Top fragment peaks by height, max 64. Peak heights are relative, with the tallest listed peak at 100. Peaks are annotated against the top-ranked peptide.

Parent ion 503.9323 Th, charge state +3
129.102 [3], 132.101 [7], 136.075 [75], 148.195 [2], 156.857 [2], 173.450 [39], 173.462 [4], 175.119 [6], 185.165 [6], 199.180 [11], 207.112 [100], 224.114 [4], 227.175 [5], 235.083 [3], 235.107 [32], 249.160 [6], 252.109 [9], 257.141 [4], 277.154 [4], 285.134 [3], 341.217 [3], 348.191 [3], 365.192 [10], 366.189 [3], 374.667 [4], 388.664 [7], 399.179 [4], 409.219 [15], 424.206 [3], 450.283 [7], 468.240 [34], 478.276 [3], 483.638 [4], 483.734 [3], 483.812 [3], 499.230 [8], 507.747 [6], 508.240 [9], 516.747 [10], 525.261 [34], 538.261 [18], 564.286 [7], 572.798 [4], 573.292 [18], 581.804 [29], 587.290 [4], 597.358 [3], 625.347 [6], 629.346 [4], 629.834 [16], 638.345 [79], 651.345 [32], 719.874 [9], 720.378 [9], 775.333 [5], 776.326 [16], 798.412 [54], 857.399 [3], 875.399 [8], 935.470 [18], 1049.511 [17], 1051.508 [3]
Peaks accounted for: y1 at 175.119, y3 at 409.219, y4 at 538.261, y5 at 651.345, y6 at 798.412, y7 at 935.470, y7^2 at 468.240, y8 at 1049.511, y8^2 at 525.261, y9^2 at 581.804, y10^2 at 638.345, y11^2 at 719.874, b2 at 235.107, b3 at 348.191, y8-NH3^2 at 516.747, y9-H2O^2 at 572.798, y9-NH3^2 at 573.292, y10-H2O^2 at 629.346, y10-NH3^2 at 629.834, a2 at 207.112, int LL-CO at 199.180, int NH-CO at 224.114, int LL at 227.175, int YL-CO at 249.160, int NH at 252.109, int HF-CO at 257.141, int YL at 277.154, int HF at 285.134, int LLN at 341.217, int LNH at 365.192, int NHF at 399.179, int LLNH at 478.276, imm Y at 136.075, y11^2+i at 720.378
Sequence: AYLLNHFLESFR (99%)
PTMs: none
Calculated mass: 1508.7776 Da
Intensity explained: 80%

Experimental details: Sample details: material: cell lysate; treatment: vehicle (DMSO); time: 4 h. Cleaved with trypsin. Measurements were performed with Orbitrap Fusion as the instrument.